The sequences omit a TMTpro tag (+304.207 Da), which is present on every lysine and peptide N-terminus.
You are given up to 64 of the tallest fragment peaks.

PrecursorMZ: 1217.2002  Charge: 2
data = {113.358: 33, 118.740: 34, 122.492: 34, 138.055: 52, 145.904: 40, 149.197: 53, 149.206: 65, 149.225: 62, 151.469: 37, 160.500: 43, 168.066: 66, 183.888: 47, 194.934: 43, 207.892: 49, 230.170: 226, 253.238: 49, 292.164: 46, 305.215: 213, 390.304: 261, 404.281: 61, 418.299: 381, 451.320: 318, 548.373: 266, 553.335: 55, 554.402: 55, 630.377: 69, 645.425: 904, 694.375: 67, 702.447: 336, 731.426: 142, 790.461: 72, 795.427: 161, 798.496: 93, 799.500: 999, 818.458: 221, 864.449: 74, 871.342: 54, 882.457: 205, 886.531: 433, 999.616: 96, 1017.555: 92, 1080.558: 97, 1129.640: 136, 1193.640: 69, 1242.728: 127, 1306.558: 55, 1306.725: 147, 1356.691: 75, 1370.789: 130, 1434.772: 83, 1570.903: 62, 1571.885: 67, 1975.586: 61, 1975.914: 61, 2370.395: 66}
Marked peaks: 451.320 y1 +K | 548.373 y2 +P | 645.425 y3 +P | 702.447 y4 +G | 799.500 y5 +P | 886.531 y6 +S | 999.616 y7 +I | 418.299 b1 +I | 694.375 b3 +M[Oxidation]E | 795.427 b4 +T | 882.457 b5 +S | 1080.558 b7 +PT | 1193.640 b8 +L | 1306.725 b9 +L | 1434.772 b10 +Q | 630.377 b3-CH4SO | 731.426 b4-CH4SO | 818.458 b5-CH4SO | 864.449 b5-H2O | 1129.640 b8-CH4SO | 1242.728 b9-CH4SO | 1370.789 b10-CH4SO | 1570.903 b12-CH4SO | 390.304 a1 | 553.335 internal PTLLQ | 305.215 tag ion
Top hit: IM[Oxidation]ETSPTLLQISPGPPK
P(correct): 99%
Alternative assignments: none in contention
PTMs: oxidation on M2
Chemical formula: C97[13C]14H187N21[15N]4O32S
Mass error: +0.5 ppm
Intensity explained: 77%
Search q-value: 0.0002
Protein: Rab11 family-interacting protein 5 (Rab11fip5, Q8R361)
Species: Mus musculus
Observed mass: 2432.386 Da

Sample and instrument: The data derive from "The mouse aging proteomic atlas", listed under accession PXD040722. The sample originates from Mus musculus. The sample: strain: C57BL/6J; genotype: wild type; mixed in run: ages 6, 15, 24 and 30 months. Proteins were proteolysed with trypsin. Mass spectrometer used: Orbitrap Fusion Lumos.